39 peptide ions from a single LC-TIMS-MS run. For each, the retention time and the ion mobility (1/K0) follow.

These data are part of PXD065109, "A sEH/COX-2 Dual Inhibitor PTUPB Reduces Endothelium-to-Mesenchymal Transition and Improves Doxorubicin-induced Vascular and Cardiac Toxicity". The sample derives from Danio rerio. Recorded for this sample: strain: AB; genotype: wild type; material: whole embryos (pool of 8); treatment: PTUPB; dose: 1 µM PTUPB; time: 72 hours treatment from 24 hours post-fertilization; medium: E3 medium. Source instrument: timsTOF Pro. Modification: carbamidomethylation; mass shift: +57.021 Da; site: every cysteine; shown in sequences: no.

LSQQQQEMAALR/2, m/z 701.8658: 29.4 min, 1/K0 0.937
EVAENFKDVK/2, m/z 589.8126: 24.3 min, 1/K0 0.905
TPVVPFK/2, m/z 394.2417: 33.0 min, 1/K0 0.781
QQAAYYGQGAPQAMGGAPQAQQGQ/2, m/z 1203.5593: 32.6 min, 1/K0 1.186
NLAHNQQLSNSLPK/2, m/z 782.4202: 28.0 min, 1/K0 1.017
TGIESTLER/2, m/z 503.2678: 27.9 min, 1/K0 0.807
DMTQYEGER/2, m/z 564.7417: 23.3 min, 1/K0 0.843
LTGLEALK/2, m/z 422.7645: 34.5 min, 1/K0 0.764
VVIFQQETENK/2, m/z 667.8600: 32.2 min, 1/K0 0.884
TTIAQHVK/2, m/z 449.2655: 18.3 min, 1/K0 0.807
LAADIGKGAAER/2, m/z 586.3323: 23.2 min, 1/K0 0.891
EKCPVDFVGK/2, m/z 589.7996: 28.2 min, 1/K0 0.866
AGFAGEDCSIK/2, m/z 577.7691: 26.7 min, 1/K0 0.851
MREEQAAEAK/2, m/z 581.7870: 16.2 min, 1/K0 0.901
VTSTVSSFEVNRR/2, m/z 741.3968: 27.8 min, 1/K0 1.010
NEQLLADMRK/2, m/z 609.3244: 29.1 min, 1/K0 0.893
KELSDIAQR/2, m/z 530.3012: 22.6 min, 1/K0 0.854
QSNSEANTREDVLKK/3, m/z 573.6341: 20.2 min, 1/K0 0.793
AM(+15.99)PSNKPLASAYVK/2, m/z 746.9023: 26.3 min, 1/K0 1.008
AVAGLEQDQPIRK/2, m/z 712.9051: 26.3 min, 1/K0 0.974
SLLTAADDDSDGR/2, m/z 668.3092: 29.1 min, 1/K0 0.919
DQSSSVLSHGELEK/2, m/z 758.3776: 27.2 min, 1/K0 1.020
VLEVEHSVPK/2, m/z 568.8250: 26.2 min, 1/K0 0.897
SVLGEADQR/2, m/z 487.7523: 23.5 min, 1/K0 0.814
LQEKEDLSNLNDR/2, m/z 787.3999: 26.1 min, 1/K0 1.007
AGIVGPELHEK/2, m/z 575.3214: 27.3 min, 1/K0 0.889
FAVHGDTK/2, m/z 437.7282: 19.1 min, 1/K0 0.777
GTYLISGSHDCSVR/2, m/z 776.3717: 27.8 min, 1/K0 1.026
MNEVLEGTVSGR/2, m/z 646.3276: 50.2 min, 1/K0 0.896
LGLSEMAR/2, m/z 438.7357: 31.4 min, 1/K0 0.764
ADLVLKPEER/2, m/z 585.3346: 28.2 min, 1/K0 0.921
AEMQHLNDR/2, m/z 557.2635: 19.3 min, 1/K0 0.849
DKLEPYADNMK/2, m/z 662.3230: 26.6 min, 1/K0 0.945
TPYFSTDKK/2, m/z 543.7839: 23.4 min, 1/K0 0.835
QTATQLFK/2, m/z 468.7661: 29.5 min, 1/K0 0.808
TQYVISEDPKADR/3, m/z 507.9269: 26.3 min, 1/K0 0.820
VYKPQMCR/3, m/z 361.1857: 21.7 min, 1/K0 0.702
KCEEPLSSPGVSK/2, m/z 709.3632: 23.3 min, 1/K0 0.941
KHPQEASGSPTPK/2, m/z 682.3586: 15.5 min, 1/K0 0.918